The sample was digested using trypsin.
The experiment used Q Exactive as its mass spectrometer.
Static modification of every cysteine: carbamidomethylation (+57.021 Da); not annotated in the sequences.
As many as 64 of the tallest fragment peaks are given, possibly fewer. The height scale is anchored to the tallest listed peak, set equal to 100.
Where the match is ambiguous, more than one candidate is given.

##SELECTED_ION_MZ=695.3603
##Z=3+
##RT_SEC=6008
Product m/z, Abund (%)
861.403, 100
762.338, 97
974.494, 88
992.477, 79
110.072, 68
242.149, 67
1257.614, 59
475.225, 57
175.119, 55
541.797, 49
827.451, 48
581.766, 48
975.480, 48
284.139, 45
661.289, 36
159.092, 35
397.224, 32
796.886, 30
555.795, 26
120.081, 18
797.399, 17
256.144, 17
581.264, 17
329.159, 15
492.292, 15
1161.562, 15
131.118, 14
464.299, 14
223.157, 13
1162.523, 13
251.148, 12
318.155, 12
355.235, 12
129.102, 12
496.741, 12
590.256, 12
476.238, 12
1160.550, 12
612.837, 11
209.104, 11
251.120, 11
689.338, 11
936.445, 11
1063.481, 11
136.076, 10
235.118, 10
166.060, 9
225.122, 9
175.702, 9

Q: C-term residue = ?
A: Arginine (R).

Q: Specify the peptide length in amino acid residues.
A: Peptide length = 18 residues.

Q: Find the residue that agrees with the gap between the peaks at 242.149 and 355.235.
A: The gap is 113.086, which matches leucine or isoleucine (L/I), residue mass 113.084.

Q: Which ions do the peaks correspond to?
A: y1 175.119 | y4 475.225 | y5 590.256 | y6 661.289 | y7 762.338 | y8 861.403 | y9 974.494 | y11 1257.614 | y14 2+ 796.886 | b2 242.149 | b3 355.235 | b4 492.292 | b7 827.451 | b9 2+ 555.795 | y12-NH3 2+ 689.338 | b2-NH3 225.122 | a4 464.299 | internal LH-CO 223.157 | internal HP 235.118 | internal LH 251.148 | internal PW-CO 256.144 | internal PW 284.139 | internal PWL 397.224 | imm H 110.072 | imm W 159.092

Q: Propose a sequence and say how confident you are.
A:
1. IQLHPTHPWLVTADANDR	0.99

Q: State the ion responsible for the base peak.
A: The ion y8 gives the peak at m/z 861.403; it corresponds to the last 8 residues (VTADANDR), charge 1+.

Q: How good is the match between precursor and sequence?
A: The mass error is -0.4 ppm, as the calculated m/z is 695.3606.

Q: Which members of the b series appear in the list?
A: b2, b3, b4, b7 and b9.